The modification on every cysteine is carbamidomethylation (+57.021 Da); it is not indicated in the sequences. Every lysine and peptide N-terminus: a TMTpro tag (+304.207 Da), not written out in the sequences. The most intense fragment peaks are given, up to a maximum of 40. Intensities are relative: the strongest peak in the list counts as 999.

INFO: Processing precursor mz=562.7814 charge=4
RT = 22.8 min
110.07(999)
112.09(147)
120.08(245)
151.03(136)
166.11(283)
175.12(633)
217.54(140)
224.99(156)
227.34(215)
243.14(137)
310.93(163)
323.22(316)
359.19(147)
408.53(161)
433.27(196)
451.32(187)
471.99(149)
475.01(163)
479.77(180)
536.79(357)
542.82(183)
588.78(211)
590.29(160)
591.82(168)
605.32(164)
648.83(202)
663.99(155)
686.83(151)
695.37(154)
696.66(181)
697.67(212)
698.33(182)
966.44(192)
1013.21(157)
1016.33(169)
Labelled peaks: imm. H at 110.07, y1 at 175.12, b6++ at 536.79, y2++ at 166.11, imm. F at 120.08, y9++ at 588.78, b8++ at 648.83, b1 at 433.27, b7++ at 605.32, imm. R-NH3 at 112.09
Interpretation: QRPQEEHSFEESERR, probability 0.90
Modified residues: only the fixed ones
Elemental formula: C87[13C]7H147N29[15N]2O33
Precursor error: +0.5 ppm
Explained intensity: 44%
Backbone bonds with an ion: 6 of 14
From protein: Large ribosomal subunit protein mL40 (Mrpl40, P83565)
Location: 100-114
Stretches of unproven order: R2-E6, F9-E13

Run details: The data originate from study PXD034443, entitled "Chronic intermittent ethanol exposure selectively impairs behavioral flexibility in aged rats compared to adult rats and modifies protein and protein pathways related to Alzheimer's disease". Source organism: Rattus norvegicus. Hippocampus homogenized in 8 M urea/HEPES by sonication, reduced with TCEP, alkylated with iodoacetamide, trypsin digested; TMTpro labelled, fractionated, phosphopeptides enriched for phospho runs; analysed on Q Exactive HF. For digestion, trypsin was used. Acquired on Q Exactive HF.